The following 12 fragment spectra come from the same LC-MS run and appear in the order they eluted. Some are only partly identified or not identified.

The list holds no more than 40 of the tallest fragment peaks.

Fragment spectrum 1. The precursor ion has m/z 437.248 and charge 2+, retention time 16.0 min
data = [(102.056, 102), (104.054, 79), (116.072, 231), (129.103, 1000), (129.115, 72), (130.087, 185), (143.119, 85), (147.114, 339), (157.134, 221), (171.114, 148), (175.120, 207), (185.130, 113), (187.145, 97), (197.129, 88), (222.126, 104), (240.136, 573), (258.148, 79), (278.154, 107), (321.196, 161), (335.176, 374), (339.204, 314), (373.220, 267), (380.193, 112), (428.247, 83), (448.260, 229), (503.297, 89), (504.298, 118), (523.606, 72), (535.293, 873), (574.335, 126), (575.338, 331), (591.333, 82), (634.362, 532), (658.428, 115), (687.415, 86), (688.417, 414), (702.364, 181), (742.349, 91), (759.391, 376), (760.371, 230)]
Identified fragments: {"imm(M)": 104.054, "y1-H2O": 129.103, "y1-NH3": 130.087, "internal-LG-CO": 143.119, "y1": 147.114, "internal-LG": 171.114, "b2-H2O": 222.126, "b2": 240.136, "internal-SLG": 258.148, "y2": 278.154, "b3-H2O": 321.196, "y3": 335.176, "b3": 339.204, "y7-NH3^2": 373.220, "parent-H2O^2": 428.247, "y4": 448.260, "y5": 535.293, "y6": 634.362}
Top candidate: [Gln->pyro-Glu]-QKVSLGMK
Probability correct: 0.99

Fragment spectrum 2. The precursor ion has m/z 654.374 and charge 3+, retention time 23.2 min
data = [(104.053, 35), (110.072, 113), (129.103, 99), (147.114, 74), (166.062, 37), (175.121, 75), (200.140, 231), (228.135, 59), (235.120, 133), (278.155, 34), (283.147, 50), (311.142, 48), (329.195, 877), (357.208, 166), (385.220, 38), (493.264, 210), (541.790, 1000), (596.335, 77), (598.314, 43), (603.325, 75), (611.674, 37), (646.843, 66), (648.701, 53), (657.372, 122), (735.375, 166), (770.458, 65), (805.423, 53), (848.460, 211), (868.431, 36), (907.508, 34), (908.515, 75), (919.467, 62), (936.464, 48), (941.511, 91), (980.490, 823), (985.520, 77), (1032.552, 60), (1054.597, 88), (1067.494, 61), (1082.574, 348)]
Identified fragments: {"imm(H)": 110.072, "y1-H2O": 129.103, "y1": 147.114, "b11^2": 596.335, "parent-NH3^3": 648.701, "y5": 657.372, "y6": 770.458, "y7": 907.508, "b9": 941.511, "b10": 1054.597}
Top candidate: ASLRDGVLELHLPRQEK
Probability correct: 0.90
Further peaks fit a co-eluting peptide: NLPHITENLMK [z=2] - b2 228.135, y2 278.155, y6 735.375, b7 805.423, y7 848.460, b8 919.467, y8 985.520, b9 1032.552, y9 1082.574

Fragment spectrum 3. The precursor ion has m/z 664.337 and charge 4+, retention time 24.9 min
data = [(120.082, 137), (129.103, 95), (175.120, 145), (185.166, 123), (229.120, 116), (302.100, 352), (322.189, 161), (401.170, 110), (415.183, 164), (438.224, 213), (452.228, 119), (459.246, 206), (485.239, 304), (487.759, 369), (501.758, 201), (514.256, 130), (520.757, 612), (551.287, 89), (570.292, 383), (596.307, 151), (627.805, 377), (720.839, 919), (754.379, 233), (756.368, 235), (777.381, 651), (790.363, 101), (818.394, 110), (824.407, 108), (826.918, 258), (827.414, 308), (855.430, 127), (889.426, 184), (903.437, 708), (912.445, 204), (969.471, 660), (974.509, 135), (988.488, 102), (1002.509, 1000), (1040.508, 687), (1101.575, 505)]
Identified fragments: {"imm(F)": 120.082, "y1": 175.120, "internal-LD": 229.120, "internal-DAD": 302.100, "y2": 322.189, "internal-DADV": 401.170, "internal-LDAD": 415.183, "y3": 459.246, "y9^2": 485.239, "b9^2": 501.758, "y10^2": 520.757, "b10^2": 551.287, "y11^2": 570.292, "y4": 596.307, "y12^2": 627.805, "y14^2": 720.839, "y6": 754.379, "b7": 756.368, "y15^2": 777.381, "y16^2": 826.918, "b24^3": 827.414, "y7": 855.430, "b8": 903.437, "y8": 912.445, "y9": 969.471, "a9": 974.509, "b9": 1002.509, "y10": 1040.508, "b10": 1101.575}
Top candidate: LAGQRDDFVVLDADVAGGTGTHHFR
Probability correct: 0.99

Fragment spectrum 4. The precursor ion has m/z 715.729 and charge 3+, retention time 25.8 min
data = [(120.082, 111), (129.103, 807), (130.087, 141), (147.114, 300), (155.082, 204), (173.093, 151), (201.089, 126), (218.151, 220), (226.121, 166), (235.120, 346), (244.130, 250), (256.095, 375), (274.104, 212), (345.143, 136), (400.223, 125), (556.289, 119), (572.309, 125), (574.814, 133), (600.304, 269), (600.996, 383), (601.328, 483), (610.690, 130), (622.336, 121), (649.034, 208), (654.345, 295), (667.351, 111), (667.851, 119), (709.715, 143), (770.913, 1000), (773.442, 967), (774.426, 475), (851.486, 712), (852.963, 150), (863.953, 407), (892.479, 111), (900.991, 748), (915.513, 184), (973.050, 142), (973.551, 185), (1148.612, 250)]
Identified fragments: {"imm(F)": 120.082, "y1-H2O": 129.103, "y1-NH3": 130.087, "y1": 147.114, "a2": 173.093, "b2": 201.089, "y2": 218.151, "internal-DKGV": 400.223, "a6": 572.309, "b6": 600.304, "y17^3": 610.690, "y18^3": 649.034, "y14^2": 773.442, "y16^2": 851.486, "b9-NH3": 892.479, "y18^2": 973.050, "y18^2 isotope": 973.551}
Top candidate: AEDKGVPVIVVRDDTFSVAK
Probability correct: 0.90

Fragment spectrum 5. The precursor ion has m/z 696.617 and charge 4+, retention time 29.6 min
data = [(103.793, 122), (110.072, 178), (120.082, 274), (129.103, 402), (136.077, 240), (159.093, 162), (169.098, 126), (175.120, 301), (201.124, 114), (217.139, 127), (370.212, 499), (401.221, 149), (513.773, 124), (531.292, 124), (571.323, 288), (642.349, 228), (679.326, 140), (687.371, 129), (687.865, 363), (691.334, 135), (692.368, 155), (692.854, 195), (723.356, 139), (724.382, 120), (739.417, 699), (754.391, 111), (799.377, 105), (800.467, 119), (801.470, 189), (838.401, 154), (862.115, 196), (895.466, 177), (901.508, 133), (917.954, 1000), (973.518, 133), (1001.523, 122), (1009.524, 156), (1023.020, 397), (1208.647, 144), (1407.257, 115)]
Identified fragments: {"imm(H)": 110.072, "imm(F)": 120.082, "imm(W)": 159.093, "internal-PA": 169.098, "y1": 175.120, "b2": 201.124, "y7^2": 370.212, "y3": 401.221, "y5": 571.323, "y6": 642.349, "b6-H2O": 691.334, "y19^3": 692.368, "y7": 739.417, "b7": 838.401, "y24^3": 895.466, "b16^2": 917.954, "y18^2": 973.518, "b18^2": 1023.020}
Top candidate: VTWNAHEPEVFRPVDGPLPAGLPER
Probability correct: 0.90

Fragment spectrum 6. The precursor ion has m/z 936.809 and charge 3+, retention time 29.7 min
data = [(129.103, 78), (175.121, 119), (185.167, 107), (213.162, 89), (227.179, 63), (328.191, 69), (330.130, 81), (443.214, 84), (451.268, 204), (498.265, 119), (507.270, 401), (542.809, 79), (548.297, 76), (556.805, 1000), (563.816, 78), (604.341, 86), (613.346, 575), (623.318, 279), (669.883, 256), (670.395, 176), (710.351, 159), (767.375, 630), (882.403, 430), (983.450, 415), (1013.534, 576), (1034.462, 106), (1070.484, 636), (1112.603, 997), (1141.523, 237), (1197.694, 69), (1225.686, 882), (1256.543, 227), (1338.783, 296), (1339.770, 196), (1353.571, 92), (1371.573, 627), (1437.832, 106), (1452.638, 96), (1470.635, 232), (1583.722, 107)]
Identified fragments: {"y1": 175.121, "a2": 185.167, "b2": 213.162, "internal-IL": 227.179, "internal-LVD": 328.191, "internal-VDD": 330.130, "internal-LVDD": 443.214, "y3": 451.268, "b9-H2O^2": 498.265, "b9^2": 507.270, "b10-NH3^2": 548.297, "b10^2": 556.805, "b11-H2O^2": 604.341, "b11^2": 613.346, "y5": 623.318, "b12^2": 669.883, "y6": 710.351, "y7": 767.375, "y8": 882.403, "y9": 983.450, "b9": 1013.534, "y10": 1070.484, "b10": 1112.603, "y11": 1141.523, "a11": 1197.694, "b11": 1225.686, "y12": 1256.543, "b12": 1338.783, "y13-H2O": 1353.571, "y13": 1371.573, "b13": 1437.832, "y14-H2O": 1452.638, "y14": 1470.635, "y15": 1583.722}
Top candidate: VLSRPETTEVILVDDASTDGSGDYLR
Probability correct: 0.99

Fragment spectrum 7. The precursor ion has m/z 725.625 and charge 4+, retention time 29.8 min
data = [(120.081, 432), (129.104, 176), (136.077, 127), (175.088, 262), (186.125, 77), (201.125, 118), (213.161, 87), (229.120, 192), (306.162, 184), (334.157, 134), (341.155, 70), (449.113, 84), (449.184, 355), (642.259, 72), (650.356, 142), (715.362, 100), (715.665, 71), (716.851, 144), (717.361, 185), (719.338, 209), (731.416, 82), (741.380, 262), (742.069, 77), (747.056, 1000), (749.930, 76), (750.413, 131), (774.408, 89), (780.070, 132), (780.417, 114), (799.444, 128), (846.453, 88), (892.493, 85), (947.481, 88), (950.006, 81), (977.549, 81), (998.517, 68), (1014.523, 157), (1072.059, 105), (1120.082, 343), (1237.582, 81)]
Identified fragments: {"imm(F)": 120.081, "y1-H2O": 129.104, "internal-GK": 186.125, "internal-DL-CO": 201.125, "internal-LV": 213.161, "internal-DL": 229.120, "a2": 306.162, "b2": 334.157, "b3": 449.184, "internal-PNEDW": 642.259, "y13^2": 650.356, "y8": 731.416, "y21^3": 747.056, "y22^3": 780.070, "y16^2": 799.444, "y17^2": 892.493, "y18^2": 950.006, "y19^2": 1014.523, "y21^2": 1120.082}
Top candidate: FWDLVPNEDWVAKPVEKDGKPASGSK
Probability correct: 0.90

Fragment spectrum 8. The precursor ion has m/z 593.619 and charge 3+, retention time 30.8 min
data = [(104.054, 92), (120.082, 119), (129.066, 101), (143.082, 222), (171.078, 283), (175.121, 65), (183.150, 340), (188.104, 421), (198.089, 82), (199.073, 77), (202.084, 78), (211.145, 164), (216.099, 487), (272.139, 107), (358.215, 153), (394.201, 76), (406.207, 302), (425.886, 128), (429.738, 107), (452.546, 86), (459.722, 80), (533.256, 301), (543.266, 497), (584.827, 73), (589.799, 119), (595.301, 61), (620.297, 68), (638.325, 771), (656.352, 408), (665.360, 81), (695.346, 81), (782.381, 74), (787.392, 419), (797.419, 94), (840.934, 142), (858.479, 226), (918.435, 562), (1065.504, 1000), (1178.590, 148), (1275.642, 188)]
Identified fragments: {"imm(M)": 104.054, "imm(F)": 120.082, "y1": 175.121, "internal-PI-CO": 183.150, "a2": 188.104, "b2-H2O": 198.089, "b2-NH3": 199.073, "internal-SN": 202.084, "internal-PI": 211.145, "b2": 216.099, "y5^2": 272.139, "internal-PIF": 358.215, "y7^2": 394.201, "y4": 406.207, "y8^2": 459.722, "y9^2": 533.256, "y5": 543.266, "y10^2": 589.799, "internal-PIFMM": 620.297, "y11^2": 638.325, "y6": 656.352, "y12^2": 695.346, "y14^2": 782.381, "y7": 787.392, "y8": 918.435, "y9": 1065.504, "y10": 1178.590, "y11": 1275.642}
Top candidate: NTSSNPIFMMIHSGSR
Probability correct: 0.99

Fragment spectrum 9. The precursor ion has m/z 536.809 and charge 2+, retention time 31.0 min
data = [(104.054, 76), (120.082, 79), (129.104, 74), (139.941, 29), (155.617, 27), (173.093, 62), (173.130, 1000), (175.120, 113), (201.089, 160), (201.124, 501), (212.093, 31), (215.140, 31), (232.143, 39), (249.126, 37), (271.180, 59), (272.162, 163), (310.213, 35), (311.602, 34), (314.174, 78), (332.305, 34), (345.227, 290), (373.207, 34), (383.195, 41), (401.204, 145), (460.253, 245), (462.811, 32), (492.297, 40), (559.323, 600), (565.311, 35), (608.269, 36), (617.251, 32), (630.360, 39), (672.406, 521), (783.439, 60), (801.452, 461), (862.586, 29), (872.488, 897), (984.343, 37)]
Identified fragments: {"internal-AE-CO": 173.093, "a2": 173.130, "y1": 175.120, "internal-AE": 201.089, "b2": 201.124, "y2": 232.143, "b3": 272.162, "internal-LAE": 314.174, "y3": 345.227, "a4": 373.207, "b4-H2O": 383.195, "b4": 401.204, "y4": 460.253, "y5": 559.323, "y6": 672.406, "y7-H2O": 783.439, "y7": 801.452, "y8": 872.488}
Top candidate: SLAEIVDLGR
Probability correct: 0.99

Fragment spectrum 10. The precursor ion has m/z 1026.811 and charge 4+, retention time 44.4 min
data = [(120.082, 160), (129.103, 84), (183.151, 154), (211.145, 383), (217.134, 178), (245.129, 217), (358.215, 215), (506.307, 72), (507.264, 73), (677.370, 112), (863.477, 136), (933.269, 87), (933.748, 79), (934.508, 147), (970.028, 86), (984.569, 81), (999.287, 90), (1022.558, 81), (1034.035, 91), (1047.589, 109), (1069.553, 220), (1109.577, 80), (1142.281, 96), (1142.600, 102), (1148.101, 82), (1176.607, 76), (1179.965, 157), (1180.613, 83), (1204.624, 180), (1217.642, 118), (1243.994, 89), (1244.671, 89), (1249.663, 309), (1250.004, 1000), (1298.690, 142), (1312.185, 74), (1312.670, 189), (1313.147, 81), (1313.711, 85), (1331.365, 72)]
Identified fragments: {"imm(F)": 120.082, "y1-H2O": 129.103, "a2": 183.151, "b2": 211.145, "y5-H2O^2": 245.129, "b3": 358.215, "y5": 507.264, "y7": 677.370, "y9": 863.477, "y10": 934.508, "parent-NH3^4": 1022.558, "y19^2": 1034.035, "y11": 1047.589, "y20^2": 1069.553, "y24^2": 1204.624, "y37^3": 1249.663, "y37^3 isotope": 1250.004, "y38^3": 1298.690, "y27^2": 1312.185}
Top candidate: IPFPIIVRPAYTLGGTGGGVAYNQEDLEKIASVGLAASMK
Probability correct: 0.90

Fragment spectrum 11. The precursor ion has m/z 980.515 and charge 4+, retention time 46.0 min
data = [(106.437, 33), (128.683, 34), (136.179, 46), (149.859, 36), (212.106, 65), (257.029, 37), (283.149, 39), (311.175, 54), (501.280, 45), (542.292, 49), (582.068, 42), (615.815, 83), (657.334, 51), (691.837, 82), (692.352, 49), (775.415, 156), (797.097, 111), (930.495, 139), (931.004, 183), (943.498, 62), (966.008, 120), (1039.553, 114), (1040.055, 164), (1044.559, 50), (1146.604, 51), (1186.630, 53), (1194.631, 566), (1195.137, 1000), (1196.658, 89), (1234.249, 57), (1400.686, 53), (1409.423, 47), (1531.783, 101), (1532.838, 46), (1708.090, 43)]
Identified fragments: {"internal-PNV": 311.175, "b11-H2O^2": 542.292, "b12^2": 615.815, "b13-H2O^2": 657.334, "b7": 775.415, "y20^2": 930.495, "y20^2 isotope": 931.004, "b9": 943.498, "y21^2": 966.008, "y22^2": 1039.553, "y22^2 isotope": 1040.055, "b10": 1044.559, "y25^2": 1194.631, "y25^2 isotope": 1195.137, "b14-H2O": 1400.686, "b15": 1531.783}
Top candidate: RGYIVADPATGETSIPNVFAGGDIVTGAATVISAMGAGRR
Probability correct: 0.60

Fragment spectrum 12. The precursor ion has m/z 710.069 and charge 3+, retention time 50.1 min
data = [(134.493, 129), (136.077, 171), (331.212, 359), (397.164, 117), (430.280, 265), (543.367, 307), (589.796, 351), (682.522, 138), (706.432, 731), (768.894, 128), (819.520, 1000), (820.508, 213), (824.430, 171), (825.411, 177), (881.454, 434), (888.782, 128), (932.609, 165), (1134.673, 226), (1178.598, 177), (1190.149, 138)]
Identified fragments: {"imm(Y)": 136.077, "y3": 331.212, "y4": 430.280, "y5": 543.367, "b13-H2O^2": 589.796, "y6": 706.432, "y7": 819.520, "b9": 824.430, "b10": 881.454, "y8": 932.609, "y10": 1134.673, "b13-H2O": 1178.598}
Top candidate: GAGHSISTLGLDSILYLVGVR
Probability correct: 0.90

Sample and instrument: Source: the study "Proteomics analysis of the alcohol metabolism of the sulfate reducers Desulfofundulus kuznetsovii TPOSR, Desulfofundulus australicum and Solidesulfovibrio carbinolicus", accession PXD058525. Cleavage enzyme: trypsin. Fragmentation was carried out by HCD, with Orbitrap Exploris 480 as the instrument.